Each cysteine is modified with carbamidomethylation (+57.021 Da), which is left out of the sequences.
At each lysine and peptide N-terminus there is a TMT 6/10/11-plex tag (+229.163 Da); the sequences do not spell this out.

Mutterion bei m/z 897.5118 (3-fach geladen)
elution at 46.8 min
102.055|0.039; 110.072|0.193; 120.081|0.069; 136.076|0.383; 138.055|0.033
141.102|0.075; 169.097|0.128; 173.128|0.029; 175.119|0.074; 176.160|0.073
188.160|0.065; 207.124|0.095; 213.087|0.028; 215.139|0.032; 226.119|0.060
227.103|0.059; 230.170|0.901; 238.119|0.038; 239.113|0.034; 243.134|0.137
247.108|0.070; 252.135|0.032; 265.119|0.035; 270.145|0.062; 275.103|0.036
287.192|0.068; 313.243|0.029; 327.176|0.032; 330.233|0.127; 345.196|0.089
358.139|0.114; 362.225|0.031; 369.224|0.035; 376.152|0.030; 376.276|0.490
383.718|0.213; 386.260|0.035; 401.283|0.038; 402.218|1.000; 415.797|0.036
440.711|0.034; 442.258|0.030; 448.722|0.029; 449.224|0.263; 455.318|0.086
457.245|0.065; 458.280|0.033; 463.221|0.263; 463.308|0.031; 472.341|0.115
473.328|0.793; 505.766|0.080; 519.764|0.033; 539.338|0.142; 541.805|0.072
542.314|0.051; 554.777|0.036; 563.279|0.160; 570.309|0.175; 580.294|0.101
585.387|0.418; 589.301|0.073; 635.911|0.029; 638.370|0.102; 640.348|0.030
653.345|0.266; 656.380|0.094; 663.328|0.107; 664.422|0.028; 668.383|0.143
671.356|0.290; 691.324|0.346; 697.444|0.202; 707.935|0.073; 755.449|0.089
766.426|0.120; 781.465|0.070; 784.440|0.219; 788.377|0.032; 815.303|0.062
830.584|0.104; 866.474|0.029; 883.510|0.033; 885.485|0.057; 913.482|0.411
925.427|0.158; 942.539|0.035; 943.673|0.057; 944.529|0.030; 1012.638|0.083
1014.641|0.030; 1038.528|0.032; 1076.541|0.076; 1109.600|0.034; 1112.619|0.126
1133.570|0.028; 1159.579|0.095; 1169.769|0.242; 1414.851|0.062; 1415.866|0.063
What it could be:
1) GDPATLEYTVSGTPELKPK	99%
Calculated mass: 2689.5147 Da
Error: -0.4 ppm
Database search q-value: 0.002
Protein match: Titin (Ttn, A2ASS6)
Protein positions: 4919-4937
Protein's organism: Mus musculus
Termini: one end was not made by the enzyme
Order taken from the database: P3-A4, T9-V10, P14-E15
Peak identities:
102.055  E immonium
136.076  Y immonium
141.102  internal-PA-CO
169.097  internal-PA
213.087  internal-DP
215.139  internal-TL
227.103  internal-PE
230.170  tag ion
243.134  internal-LE
247.108  internal-YT-H2O
252.135  internal-PAT-H2O
265.119  internal-YT
270.145  internal-PAT
287.192  b(1)+
376.276  y(1)+
402.218  b(2)+
415.797  y(3)++
455.318  y(2)-H2O+
472.341  y(4)++
473.328  y(2)+
542.314  a(4)+
570.309  b(4)+
585.387  y(6)++
635.911  y(7)++
653.345  b(5)-H2O+
664.422  y(8)++
671.356  b(5)+
697.444  internal-PELK
707.935  y(9)++
766.426  b(6)-H2O+
784.440  b(6)+
830.584  y(3)+
885.485  a(7)+
913.482  b(7)+
943.673  y(4)+
1076.541  b(8)+
1109.600  b(17)++
1159.579  b(9)-H2O+
1169.769  y(6)+

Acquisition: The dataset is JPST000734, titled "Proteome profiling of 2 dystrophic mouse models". The sample material stems from Mus musculus. Sample details: strain: C57BL/6 background; material: tibialis anterior muscle; health: mixed: healthy and Duchenne muscular dystrophy models; multiplexed genotypes: wild type, mdx, mdx52 (3 mice each); fraction: IEF fraction 58. The digesting enzyme was trypsin. Acquisition: HCD on Q Exactive.